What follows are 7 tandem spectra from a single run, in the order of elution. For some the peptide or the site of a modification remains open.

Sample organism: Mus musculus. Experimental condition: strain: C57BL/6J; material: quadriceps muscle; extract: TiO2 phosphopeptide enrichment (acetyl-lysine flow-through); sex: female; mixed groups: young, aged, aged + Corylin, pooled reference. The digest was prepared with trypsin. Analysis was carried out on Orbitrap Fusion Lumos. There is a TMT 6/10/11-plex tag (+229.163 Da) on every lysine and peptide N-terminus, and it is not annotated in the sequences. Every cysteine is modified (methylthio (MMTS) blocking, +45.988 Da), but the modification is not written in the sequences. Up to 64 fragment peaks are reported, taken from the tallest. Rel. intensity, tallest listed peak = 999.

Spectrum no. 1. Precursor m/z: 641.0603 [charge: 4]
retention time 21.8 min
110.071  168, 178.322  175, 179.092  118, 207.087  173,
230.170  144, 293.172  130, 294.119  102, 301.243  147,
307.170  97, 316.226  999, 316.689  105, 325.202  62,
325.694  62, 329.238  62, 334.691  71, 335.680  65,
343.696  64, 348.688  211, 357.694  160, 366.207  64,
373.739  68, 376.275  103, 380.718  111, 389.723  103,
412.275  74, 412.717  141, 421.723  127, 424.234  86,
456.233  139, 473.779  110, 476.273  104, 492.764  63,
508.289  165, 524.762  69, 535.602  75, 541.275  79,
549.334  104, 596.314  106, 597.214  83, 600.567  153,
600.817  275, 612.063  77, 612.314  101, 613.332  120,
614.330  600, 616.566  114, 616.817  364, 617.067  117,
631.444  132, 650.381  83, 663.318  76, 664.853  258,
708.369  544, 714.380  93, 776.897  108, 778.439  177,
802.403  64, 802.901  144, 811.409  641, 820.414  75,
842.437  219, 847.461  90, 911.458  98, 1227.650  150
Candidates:
- VM[Oxidation]HTQCHSTPDSAEDVRK (prob. 0.99)
Fragment ions:
110.071  168 "H immonium", 178.322  175 "?", 179.092  118 "?", 207.087  173 "?",
230.170  144 "cleaved tag", 293.172  130 "?", 294.119  102 "?", 301.243  147 "a1",
307.170  97 "b3²⁺", 316.226  999 "y3²⁺", 316.689  105 "?", 325.202  62 "?",
325.694  62 "?", 329.238  62 "b1", 334.691  71 "?", 335.680  65 "?",
343.696  64 "?", 348.688  211 "b4-H2O²⁺", 357.694  160 "b4²⁺", 366.207  64 "?",
373.739  68 "y4²⁺", 376.275  103 "y1", 380.718  111 "?", 389.723  103 "?",
412.275  74 "b2-CH4SO", 412.717  141 "b5-H2O²⁺", 421.723  127 "b5²⁺", 424.234  86 "?",
456.233  139 "?", 473.779  110 "y6²⁺", 476.273  104 "b2", 492.764  63 "?",
508.289  165 "y7-H2O²⁺", 524.762  69 "?", 535.602  75 "?", 541.275  79 "?",
549.334  104 "b3-CH4SO", 596.314  106 "?", 597.214  83 "?", 600.567  153 "?",
600.817  275 "?", 612.063  77 "?", 612.314  101 "?", 613.332  120 "b3",
614.330  600 "y9-H2O²⁺", 616.566  114 "?", 616.817  364 "?", 617.067  117 "?",
631.444  132 "y3", 650.381  83 "b4-CH4SO", 663.318  76 "?", 664.853  258 "y10-H2O²⁺",
708.369  544 "y11-H2O²⁺", 714.380  93 "b4", 776.897  108 "y12-H2O²⁺", 778.439  177 "b5-CH4SO",
802.403  64 "?", 802.901  144 "?", 811.409  641 "?", 820.414  75 "?",
842.437  219 "b5", 847.461  90 "?", 911.458  98 "?", 1227.650  150 "y9-H2O"

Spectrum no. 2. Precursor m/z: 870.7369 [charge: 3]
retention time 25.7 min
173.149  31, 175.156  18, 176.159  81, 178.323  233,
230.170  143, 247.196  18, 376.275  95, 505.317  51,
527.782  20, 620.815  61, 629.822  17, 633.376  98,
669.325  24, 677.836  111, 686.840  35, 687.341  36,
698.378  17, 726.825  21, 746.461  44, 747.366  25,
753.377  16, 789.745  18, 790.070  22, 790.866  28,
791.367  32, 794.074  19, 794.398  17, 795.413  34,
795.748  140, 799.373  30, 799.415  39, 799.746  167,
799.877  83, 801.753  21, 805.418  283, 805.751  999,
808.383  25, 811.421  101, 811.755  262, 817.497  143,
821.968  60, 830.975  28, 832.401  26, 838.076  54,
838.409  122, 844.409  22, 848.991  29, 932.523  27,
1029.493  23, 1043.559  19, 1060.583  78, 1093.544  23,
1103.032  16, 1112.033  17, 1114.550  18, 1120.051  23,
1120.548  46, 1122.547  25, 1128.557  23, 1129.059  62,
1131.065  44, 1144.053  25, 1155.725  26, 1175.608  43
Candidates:
- S[Phospho]RSSS[Phospho]RAEANDQDAIQEK (prob. 0.30)
- S[Phospho]RSS[Phospho]SRAEANDQDAIQEK (prob. 0.20)
- S[Phospho]RS[Phospho]SSRAEANDQDAIQEK (prob. 0.15)
- SRS[Phospho]SS[Phospho]RAEANDQDAIQEK (prob. 0.10)
Fragment ions under the best match:
173.149  31 "?", 175.156  18 "?", 176.159  81 "?", 178.323  233 "?",
230.170  143 "cleaved tag", 247.196  18 "?", 376.275  95 "y1", 505.317  51 "y2",
527.782  20 "?", 620.815  61 "?", 629.822  17 "?", 633.376  98 "y3",
669.325  24 "?", 677.836  111 "?", 686.840  35 "?", 687.341  36 "?",
698.378  17 "?", 726.825  21 "b11-H3PO4²⁺", 746.461  44 "y4", 747.366  25 "?",
753.377  16 "?", 789.745  18 "?", 790.070  22 "?", 790.866  28 "?",
791.367  32 "?", 794.074  19 "?", 794.398  17 "?", 795.413  34 "?",
795.748  140 "?", 799.373  30 "?", 799.415  39 "?", 799.746  167 "?",
799.877  83 "?", 801.753  21 "?", 805.418  283 "?", 805.751  999 "?",
808.383  25 "?", 811.421  101 "?", 811.755  262 "?", 817.497  143 "y5",
821.968  60 "?", 830.975  28 "?", 832.401  26 "?", 838.076  54 "precursor-H3PO4³⁺",
838.409  122 "precursor-H3PO4³⁺+i", 844.409  22 "?", 848.991  29 "?", 932.523  27 "y6",
1029.493  23 "?", 1043.559  19 "y7-NH3", 1060.583  78 "y7", 1093.544  23 "?",
1103.032  16 "?", 1112.033  17 "?", 1114.550  18 "?", 1120.051  23 "?",
1120.548  46 "?", 1122.547  25 "?", 1128.557  23 "?", 1129.059  62 "?",
1131.065  44 "?", 1144.053  25 "?", 1155.725  26 "?", 1175.608  43 "y8"

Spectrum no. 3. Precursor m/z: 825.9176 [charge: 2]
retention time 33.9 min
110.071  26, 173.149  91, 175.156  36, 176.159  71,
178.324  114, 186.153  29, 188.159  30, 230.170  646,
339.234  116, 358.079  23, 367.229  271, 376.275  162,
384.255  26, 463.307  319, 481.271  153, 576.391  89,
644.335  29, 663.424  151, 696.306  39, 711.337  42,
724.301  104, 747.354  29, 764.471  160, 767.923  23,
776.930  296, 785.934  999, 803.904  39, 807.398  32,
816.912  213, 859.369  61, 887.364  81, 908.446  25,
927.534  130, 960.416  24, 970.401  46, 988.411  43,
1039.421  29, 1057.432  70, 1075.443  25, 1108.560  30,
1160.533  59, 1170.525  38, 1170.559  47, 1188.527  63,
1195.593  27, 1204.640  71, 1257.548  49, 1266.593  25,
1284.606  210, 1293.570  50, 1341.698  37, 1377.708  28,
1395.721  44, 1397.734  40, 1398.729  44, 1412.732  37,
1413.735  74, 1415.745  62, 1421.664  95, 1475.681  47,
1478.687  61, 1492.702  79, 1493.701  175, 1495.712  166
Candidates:
- HNY[Phospho]YTSISK (prob. 0.95)
Fragment ions:
110.071  26 "H immonium", 173.149  91 "?", 175.156  36 "?", 176.159  71 "?",
178.324  114 "?", 186.153  29 "?", 188.159  30 "?", 230.170  646 "cleaved tag",
339.234  116 "a1", 358.079  23 "int NY[Phospho]", 367.229  271 "b1", 376.275  162 "y1",
384.255  26 "?", 463.307  319 "y2", 481.271  153 "b2", 576.391  89 "y3",
644.335  29 "?", 663.424  151 "y4", 696.306  39 "a3", 711.337  42 "?",
724.301  104 "b3", 747.354  29 "?", 764.471  160 "y5", 767.923  23 "?",
776.930  296 "precursor-H3PO4²⁺", 785.934  999 "?", 803.904  39 "?", 807.398  32 "?",
816.912  213 "precursor-H2O²⁺", 859.369  61 "a4", 887.364  81 "b4", 908.446  25 "?",
927.534  130 "y6", 960.416  24 "a5", 970.401  46 "b5-H2O", 988.411  43 "b5",
1039.421  29 "?", 1057.432  70 "b6-H2O", 1075.443  25 "b6", 1108.560  30 "?",
1160.533  59 "a7", 1170.525  38 "b7-H2O", 1170.559  47 "y7", 1188.527  63 "b7",
1195.593  27 "?", 1204.640  71 "?", 1257.548  49 "b8-H2O", 1266.593  25 "y8-H2O",
1284.606  210 "y8", 1293.570  50 "?", 1341.698  37 "?", 1377.708  28 "?",
1395.721  44 "?", 1397.734  40 "?", 1398.729  44 "?", 1412.732  37 "?",
1413.735  74 "?", 1415.745  62 "?", 1421.664  95 "?", 1475.681  47 "?",
1478.687  61 "?", 1492.702  79 "?", 1493.701  175 "?", 1495.712  166 "?"

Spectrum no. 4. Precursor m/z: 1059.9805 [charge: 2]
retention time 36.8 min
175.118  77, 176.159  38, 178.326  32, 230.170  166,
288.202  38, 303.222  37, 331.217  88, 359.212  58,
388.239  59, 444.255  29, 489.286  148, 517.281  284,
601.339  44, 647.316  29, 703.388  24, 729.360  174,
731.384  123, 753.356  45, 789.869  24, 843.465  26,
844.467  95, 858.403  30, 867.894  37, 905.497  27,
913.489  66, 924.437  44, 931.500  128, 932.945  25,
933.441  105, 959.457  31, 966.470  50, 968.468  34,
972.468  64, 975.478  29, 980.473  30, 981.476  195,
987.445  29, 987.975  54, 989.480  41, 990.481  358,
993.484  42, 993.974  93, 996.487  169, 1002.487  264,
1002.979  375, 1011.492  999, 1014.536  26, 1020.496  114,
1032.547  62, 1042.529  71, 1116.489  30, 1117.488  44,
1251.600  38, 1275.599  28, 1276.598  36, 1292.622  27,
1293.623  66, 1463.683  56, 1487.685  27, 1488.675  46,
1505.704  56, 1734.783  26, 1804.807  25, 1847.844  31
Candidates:
- TGEPDEEEGT[Phospho]FRSSIR (prob. 0.45)
- TGEPDEEEGTFRSS[Phospho]IR (prob. 0.30)
- TGEPDEEEGTFRS[Phospho]SIR (prob. 0.25)
Fragment ions under the best match:
175.118  77 "y1", 176.159  38 "?", 178.326  32 "?", 230.170  166 "cleaved tag",
288.202  38 "y2", 303.222  37 "a1", 331.217  88 "b1", 359.212  58 "?",
388.239  59 "b2", 444.255  29 "y4-H2O", 489.286  148 "a3", 517.281  284 "b3",
601.339  44 "y5-NH3", 647.316  29 "?", 703.388  24 "?", 729.360  174 "b5",
731.384  123 "?", 753.356  45 "?", 789.869  24 "?", 843.465  26 "?",
844.467  95 "?", 858.403  30 "b6", 867.894  37 "?", 905.497  27 "y8-H3PO4",
913.489  66 "?", 924.437  44 "?", 931.500  128 "?", 932.945  25 "?",
933.441  105 "?", 959.457  31 "a7", 966.470  50 "?", 968.468  34 "?",
972.468  64 "?", 975.478  29 "?", 980.473  30 "?", 981.476  195 "?",
987.445  29 "b7", 987.975  54 "?", 989.480  41 "?", 990.481  358 "?",
993.484  42 "?", 993.974  93 "?", 996.487  169 "?", 1002.487  264 "?",
1002.979  375 "?", 1011.492  999 "?", 1014.536  26 "?", 1020.496  114 "?",
1032.547  62 "?", 1042.529  71 "?", 1116.489  30 "b8", 1117.488  44 "?",
1251.600  38 "?", 1275.599  28 "?", 1276.598  36 "?", 1292.622  27 "y11-H3PO4",
1293.623  66 "?", 1463.683  56 "?", 1487.685  27 "?", 1488.675  46 "?",
1505.704  56 "?", 1734.783  26 "?", 1804.807  25 "?", 1847.844  31 "?"

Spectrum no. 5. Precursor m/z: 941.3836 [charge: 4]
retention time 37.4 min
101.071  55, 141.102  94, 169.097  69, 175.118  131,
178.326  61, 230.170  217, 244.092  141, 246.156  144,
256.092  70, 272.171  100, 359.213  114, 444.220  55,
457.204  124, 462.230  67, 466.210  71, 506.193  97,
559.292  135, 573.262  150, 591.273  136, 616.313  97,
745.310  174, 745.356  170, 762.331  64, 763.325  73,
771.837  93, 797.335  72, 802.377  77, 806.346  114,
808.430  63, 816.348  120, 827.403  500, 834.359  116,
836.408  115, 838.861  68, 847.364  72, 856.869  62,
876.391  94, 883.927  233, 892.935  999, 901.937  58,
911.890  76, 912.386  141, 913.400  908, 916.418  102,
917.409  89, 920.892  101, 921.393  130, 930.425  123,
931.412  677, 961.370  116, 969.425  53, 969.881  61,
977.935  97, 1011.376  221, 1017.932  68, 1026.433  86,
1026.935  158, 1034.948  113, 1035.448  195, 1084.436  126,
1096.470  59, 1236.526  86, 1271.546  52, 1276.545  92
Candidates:
- EAEGEGNTGSDHQS[Phospho]TELDGTQDAIPAGDES[Phospho]EAR (prob. 0.35)
- EAEGEGNTGS[Phospho]DHQSTELDGTQDAIPAGDES[Phospho]EAR (prob. 0.25)
- EAEGEGNT[Phospho]GSDHQSTELDGTQDAIPAGDES[Phospho]EAR (prob. 0.20)
- EAEGEGNTGSDHQST[Phospho]ELDGTQDAIPAGDES[Phospho]EAR (prob. 0.10)
Fragment ions under the best match:
101.071  55 "Q immonium", 141.102  94 "?", 169.097  69 "?", 175.118  131 "y1",
178.326  61 "?", 230.170  217 "cleaved tag", 244.092  141 "int GEG", 246.156  144 "y2",
256.092  70 "?", 272.171  100 "?", 359.213  114 "b1", 444.220  55 "y4-H3PO4",
457.204  124 "y9-H3PO4²⁺", 462.230  67 "?", 466.210  71 "?", 506.193  97 "y9²⁺",
559.292  135 "b3", 573.262  150 "y5-H3PO4", 591.273  136 "?", 616.313  97 "b4",
745.310  174 "y7-H3PO4", 745.356  170 "b5", 762.331  64 "b13-H2O²⁺", 763.325  73 "?",
771.837  93 "?", 797.335  72 "?", 802.377  77 "b6", 806.346  114 "?",
808.430  63 "?", 816.348  120 "y8-H3PO4", 827.403  500 "?", 834.359  116 "?",
836.408  115 "?", 838.861  68 "?", 847.364  72 "?", 856.869  62 "?",
876.391  94 "?", 883.927  233 "?", 892.935  999 "?", 901.937  58 "?",
911.890  76 "?", 912.386  141 "?", 913.400  908 "y9-H3PO4", 916.418  102 "b7",
917.409  89 "?", 920.892  101 "b16-H3PO4²⁺", 921.393  130 "b16-H3PO4²⁺+i", 930.425  123 "?",
931.412  677 "?", 961.370  116 "b16-NH3²⁺", 969.425  53 "?", 969.881  61 "b16²⁺",
977.935  97 "?", 1011.376  221 "y9", 1017.932  68 "?", 1026.433  86 "?",
1026.935  158 "?", 1034.948  113 "b18-H3PO4²⁺", 1035.448  195 "b18-H3PO4²⁺+i", 1084.436  126 "?",
1096.470  59 "?", 1236.526  86 "?", 1271.546  52 "?", 1276.545  92 "b11"

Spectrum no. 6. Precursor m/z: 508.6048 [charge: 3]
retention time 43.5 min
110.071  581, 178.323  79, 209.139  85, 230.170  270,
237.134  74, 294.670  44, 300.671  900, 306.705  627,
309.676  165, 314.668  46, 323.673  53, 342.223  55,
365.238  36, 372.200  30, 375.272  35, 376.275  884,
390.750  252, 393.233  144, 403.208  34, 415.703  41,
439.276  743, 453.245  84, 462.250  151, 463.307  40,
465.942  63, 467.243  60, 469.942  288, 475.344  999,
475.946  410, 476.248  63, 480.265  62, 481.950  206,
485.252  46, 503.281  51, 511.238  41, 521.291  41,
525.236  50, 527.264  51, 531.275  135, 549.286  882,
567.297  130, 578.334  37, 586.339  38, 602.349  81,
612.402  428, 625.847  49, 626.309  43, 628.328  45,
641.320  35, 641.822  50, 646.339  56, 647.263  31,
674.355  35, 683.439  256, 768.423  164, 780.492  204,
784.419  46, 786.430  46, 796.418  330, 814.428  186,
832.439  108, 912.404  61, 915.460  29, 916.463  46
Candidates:
- YSS[Phospho]PPAHVK (prob. 0.90)
- YS[Phospho]SPPAHVK (prob. 0.05)
Fragment ions under the best match:
110.071  581 "H immonium", 178.323  79 "?", 209.139  85 "int HV-CO", 230.170  270 "cleaved tag",
237.134  74 "int HV", 294.670  44 "?", 300.671  900 "?", 306.705  627 "y3²⁺",
309.676  165 "?", 314.668  46 "?", 323.673  53 "?", 342.223  55 "y4²⁺",
365.238  36 "a1", 372.200  30 "?", 375.272  35 "?", 376.275  884 "y1",
390.750  252 "y5²⁺", 393.233  144 "b1", 403.208  34 "int PPAH", 415.703  41 "?",
439.276  743 "y6²⁺", 453.245  84 "?", 462.250  151 "b2-H2O", 463.307  40 "?",
465.942  63 "?", 467.243  60 "?", 469.942  288 "?", 475.344  999 "y2",
475.946  410 "precursor-H3PO4³⁺", 476.248  63 "b7-H3PO4²⁺", 480.265  62 "b2", 481.950  206 "?",
485.252  46 "?", 503.281  51 "?", 511.238  41 "?", 521.291  41 "?",
525.236  50 "b7²⁺", 527.264  51 "?", 531.275  135 "?", 549.286  882 "b3-H3PO4",
567.297  130 "?", 578.334  37 "?", 586.339  38 "?", 602.349  81 "?",
612.402  428 "y3", 625.847  49 "?", 626.309  43 "?", 628.328  45 "?",
641.320  35 "?", 641.822  50 "?", 646.339  56 "b4-H3PO4", 647.263  31 "b3",
674.355  35 "?", 683.439  256 "y4", 768.423  164 "?", 780.492  204 "y5",
784.419  46 "?", 786.430  46 "?", 796.418  330 "?", 814.428  186 "b6-H3PO4",
832.439  108 "?", 912.404  61 "b6", 915.460  29 "?", 916.463  46 "?"

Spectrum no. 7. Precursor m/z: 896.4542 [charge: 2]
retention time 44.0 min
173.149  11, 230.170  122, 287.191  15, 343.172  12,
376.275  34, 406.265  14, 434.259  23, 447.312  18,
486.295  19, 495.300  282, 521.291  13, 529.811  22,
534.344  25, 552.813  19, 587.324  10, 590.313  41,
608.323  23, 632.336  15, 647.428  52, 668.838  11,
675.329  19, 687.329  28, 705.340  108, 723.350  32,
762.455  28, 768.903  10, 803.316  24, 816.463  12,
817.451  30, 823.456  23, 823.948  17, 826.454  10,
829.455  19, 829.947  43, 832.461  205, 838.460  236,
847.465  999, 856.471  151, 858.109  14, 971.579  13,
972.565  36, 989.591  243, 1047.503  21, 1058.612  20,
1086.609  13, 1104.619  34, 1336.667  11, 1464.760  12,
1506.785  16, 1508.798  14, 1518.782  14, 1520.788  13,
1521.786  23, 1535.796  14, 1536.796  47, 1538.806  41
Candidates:
- GFSS[Phospho]DARDLSAK (prob. 0.98)
Fragment ions:
173.149  11 "?", 230.170  122 "cleaved tag", 287.191  15 "b1", 343.172  12 "int DAR",
376.275  34 "y1", 406.265  14 "a2", 434.259  23 "b2", 447.312  18 "y2",
486.295  19 "y7-H2O²⁺", 495.300  282 "y7²⁺", 521.291  13 "b3", 529.811  22 "?",
534.344  25 "y3", 552.813  19 "y8²⁺", 587.324  10 "y9-H3PO4²⁺", 590.313  41 "b4-H3PO4",
608.323  23 "?", 632.336  15 "?", 647.428  52 "y4", 668.838  11 "?",
675.329  19 "?", 687.329  28 "?", 705.340  108 "b5-H3PO4", 723.350  32 "?",
762.455  28 "y5", 768.903  10 "?", 803.316  24 "b5", 816.463  12 "?",
817.451  30 "?", 823.456  23 "?", 823.948  17 "?", 826.454  10 "?",
829.455  19 "?", 829.947  43 "?", 832.461  205 "?", 838.460  236 "?",
847.465  999 "precursor-H3PO4²⁺", 856.471  151 "?", 858.109  14 "?", 971.579  13 "y7-H2O",
972.565  36 "y7-NH3", 989.591  243 "y7", 1047.503  21 "b8-H3PO4", 1058.612  20 "?",
1086.609  13 "y8-H2O", 1104.619  34 "y8", 1336.667  11 "?", 1464.760  12 "?",
1506.785  16 "?", 1508.798  14 "?", 1518.782  14 "?", 1520.788  13 "?",
1521.786  23 "?", 1535.796  14 "?", 1536.796  47 "?", 1538.806  41 "?"